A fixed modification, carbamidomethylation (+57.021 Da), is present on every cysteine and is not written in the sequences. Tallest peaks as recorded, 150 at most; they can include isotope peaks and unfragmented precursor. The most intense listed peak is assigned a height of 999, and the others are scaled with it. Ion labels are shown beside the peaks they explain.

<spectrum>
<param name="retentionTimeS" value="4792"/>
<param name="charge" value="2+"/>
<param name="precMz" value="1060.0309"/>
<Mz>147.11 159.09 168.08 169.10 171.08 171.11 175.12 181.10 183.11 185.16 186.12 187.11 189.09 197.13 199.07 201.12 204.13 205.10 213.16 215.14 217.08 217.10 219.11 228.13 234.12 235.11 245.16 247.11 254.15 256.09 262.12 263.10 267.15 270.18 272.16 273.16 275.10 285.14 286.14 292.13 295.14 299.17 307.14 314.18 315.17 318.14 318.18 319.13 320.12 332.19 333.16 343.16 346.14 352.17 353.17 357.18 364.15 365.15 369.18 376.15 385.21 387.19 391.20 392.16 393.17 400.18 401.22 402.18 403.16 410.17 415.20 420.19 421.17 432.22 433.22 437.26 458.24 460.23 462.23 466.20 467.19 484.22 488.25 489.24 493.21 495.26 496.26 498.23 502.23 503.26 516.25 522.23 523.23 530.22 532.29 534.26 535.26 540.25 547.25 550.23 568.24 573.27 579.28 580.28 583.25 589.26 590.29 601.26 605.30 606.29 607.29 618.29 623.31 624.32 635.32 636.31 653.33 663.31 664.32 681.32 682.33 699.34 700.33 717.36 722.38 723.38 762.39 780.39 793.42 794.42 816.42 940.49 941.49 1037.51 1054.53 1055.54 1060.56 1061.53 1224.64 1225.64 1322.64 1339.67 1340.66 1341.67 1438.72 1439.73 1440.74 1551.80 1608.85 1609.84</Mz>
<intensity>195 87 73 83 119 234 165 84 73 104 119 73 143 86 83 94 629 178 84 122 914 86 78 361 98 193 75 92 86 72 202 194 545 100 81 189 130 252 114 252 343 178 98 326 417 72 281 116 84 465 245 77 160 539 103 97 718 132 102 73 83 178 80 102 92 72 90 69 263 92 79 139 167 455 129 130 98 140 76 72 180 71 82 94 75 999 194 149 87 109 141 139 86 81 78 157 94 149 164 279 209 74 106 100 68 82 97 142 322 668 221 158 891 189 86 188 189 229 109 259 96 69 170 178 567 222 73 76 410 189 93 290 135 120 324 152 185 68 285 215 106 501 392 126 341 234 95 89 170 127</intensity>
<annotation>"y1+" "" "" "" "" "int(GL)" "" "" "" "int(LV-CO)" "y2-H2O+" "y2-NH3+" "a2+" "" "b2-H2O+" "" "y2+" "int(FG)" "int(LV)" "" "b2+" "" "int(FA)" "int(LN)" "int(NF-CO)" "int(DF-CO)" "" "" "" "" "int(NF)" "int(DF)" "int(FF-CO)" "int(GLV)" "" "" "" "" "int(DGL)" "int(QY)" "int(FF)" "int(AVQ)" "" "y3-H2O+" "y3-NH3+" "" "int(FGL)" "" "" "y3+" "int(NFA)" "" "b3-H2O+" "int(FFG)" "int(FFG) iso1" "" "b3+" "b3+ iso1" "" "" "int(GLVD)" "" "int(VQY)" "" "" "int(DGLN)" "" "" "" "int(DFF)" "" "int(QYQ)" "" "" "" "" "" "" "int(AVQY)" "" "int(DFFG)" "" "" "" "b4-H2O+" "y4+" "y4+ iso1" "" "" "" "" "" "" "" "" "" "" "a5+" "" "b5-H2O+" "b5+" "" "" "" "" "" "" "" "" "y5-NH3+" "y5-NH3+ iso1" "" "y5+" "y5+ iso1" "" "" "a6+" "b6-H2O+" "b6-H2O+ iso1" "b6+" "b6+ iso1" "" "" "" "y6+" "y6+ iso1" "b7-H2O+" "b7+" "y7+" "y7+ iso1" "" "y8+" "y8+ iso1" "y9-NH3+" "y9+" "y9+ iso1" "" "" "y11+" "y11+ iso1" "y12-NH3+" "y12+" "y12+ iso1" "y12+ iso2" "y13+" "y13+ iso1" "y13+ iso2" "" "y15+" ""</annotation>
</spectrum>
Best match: TDFFGLVDGLNFAVQYQGK, probability 99%
Modifications: none
Calculated mass: 2118.0422 Da
Mass error: +2.4 ppm
Intensity explained: 69%
Species: Escherichia coli
Specificity: one end was not made by the enzyme
Stretches of unproven order: T1-D2, G9-L10

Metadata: This sample is of Escherichia coli origin. Proteins were cut into peptides with trypsin. Fragmentation by HCD; spectra measured on Q Exactive.